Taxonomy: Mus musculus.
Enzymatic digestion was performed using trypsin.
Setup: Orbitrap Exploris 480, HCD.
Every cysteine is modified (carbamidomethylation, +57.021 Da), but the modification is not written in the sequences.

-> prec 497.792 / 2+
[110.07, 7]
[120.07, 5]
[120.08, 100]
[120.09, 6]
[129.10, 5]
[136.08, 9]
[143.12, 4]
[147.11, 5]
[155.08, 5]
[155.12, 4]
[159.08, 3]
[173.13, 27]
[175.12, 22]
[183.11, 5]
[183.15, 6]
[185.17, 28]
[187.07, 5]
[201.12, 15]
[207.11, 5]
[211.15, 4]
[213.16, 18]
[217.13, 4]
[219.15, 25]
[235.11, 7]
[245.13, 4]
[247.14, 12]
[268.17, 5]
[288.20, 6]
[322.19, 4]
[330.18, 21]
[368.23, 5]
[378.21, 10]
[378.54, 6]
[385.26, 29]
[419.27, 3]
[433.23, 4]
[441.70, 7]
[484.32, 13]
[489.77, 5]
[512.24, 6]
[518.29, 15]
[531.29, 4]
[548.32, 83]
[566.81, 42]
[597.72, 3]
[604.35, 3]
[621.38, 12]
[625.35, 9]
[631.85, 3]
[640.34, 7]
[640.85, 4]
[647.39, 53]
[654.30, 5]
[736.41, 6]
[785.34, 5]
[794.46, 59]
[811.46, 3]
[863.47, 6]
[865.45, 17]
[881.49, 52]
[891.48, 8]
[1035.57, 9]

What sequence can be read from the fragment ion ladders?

The neutral mass calculated from the precursor m/z 497.792 and charge 2+ is 993.569 Da.

y series, read from the C-terminus, starting from water plus a proton (19.018):
y1 175.12: +156.10 = R
y2 288.20: +113.08 = L/I
y3 385.26: +97.06 = P
y4 548.32: +163.06 = Y
y5 647.39: +99.07 = V
y6 794.46: +147.07 = F
y7 881.49: +87.03 = S
Remainder from the last y ion to MH+: 113.09 = L/I

The peptide that matches is LSFVYPIR, with a calculated mass of 993.565 Da. The mass differences alone cannot distinguish L from I.

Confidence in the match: 0.99
Fragment ions: 120.08 = Imm-F | 136.08 = Imm-Y | 173.13 = a2 | 175.12 = y1 | 183.11 = b2-H2O | 183.15 = internal PI-CO | 201.12 = b2 | 207.11 = internal SF-CO | 211.15 = internal PI | 219.15 = internal FV-CO | 235.11 = internal SF | 247.14 = internal FV | 288.20 = y2 | 330.18 = b3-H2O | 368.23 = y3-NH3 | 385.26 = y3 | 531.29 = y4-NH3 | 548.32 = y4 | 647.39 = y5 | 794.46 = y6 | 881.49 = y7